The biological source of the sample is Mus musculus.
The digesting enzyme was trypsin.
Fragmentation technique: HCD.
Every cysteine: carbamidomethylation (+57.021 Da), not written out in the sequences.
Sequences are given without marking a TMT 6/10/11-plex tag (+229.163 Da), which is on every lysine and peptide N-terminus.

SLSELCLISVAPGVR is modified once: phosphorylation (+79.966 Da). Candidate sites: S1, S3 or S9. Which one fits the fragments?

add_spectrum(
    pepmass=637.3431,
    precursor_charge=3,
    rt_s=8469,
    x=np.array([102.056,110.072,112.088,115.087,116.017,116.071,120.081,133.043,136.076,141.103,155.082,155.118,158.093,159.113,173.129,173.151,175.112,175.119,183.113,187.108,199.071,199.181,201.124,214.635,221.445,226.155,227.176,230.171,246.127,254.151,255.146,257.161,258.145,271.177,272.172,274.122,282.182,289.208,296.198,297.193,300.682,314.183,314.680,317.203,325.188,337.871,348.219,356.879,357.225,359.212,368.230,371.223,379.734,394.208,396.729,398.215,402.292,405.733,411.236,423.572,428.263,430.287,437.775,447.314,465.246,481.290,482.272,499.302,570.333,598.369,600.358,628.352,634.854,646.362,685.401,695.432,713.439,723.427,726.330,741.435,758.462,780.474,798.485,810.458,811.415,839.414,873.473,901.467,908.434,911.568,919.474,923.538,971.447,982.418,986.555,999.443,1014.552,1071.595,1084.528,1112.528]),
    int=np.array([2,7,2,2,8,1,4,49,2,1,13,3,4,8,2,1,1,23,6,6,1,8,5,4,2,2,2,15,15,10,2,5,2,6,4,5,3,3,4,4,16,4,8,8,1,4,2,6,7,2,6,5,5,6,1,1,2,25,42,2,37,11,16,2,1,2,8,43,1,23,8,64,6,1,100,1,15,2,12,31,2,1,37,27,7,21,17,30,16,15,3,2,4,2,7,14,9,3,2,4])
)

A modification at S3 accounts for b1 at 317.203 and b2 at 430.287, whereas one at S1 does not. The fragment evidence, y7 at 685.401, y8 at 798.485 and b5 at 839.414, agrees with S3 but not with S9. S3 bears the modification, and the peptide is SLS[Phospho]ELCLISVAPGVR.

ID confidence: secure, 99%
Fragment matches: 175.119 y1, 428.263 y4, 214.635 y4^2, 499.302 y5, 598.369 y6, 685.401 y7, 798.485 y8, 911.568 y9, 1071.595 y10, 317.203 b1, 430.287 b2, 726.330 b4, 839.414 b5, 999.443 b6, 1112.528 b7, 158.093 y1-NH3, 257.161 y2-NH3, 314.183 y3-NH3, 411.236 y4-NH3, 482.272 y5-NH3, 780.474 y8-H2O, 628.352 b4-H3PO4, 741.435 b5-H3PO4, 901.467 b6-H3PO4, 1014.552 b7-H3PO4, 289.208 a1, 402.292 a2, 811.415 a5, 971.447 a6, 1084.528 a7, 155.082 internal-PG, 159.113 internal-SV-CO, 173.129 internal-IS-CO, 183.113 internal-IS-H2O, 187.108 internal-SV, 199.181 internal-LI-CO, 201.124 internal-IS, 227.176 internal-LI, 246.127 internal-LC-CO, 254.151 internal-PGV, 258.145 internal-SVA, 274.122 internal-LC, 325.188 internal-VAPG, 102.056 E immonium, 112.088 R-NH3 immonium, 133.043 C(cam) immonium, 230.171 cleaved tag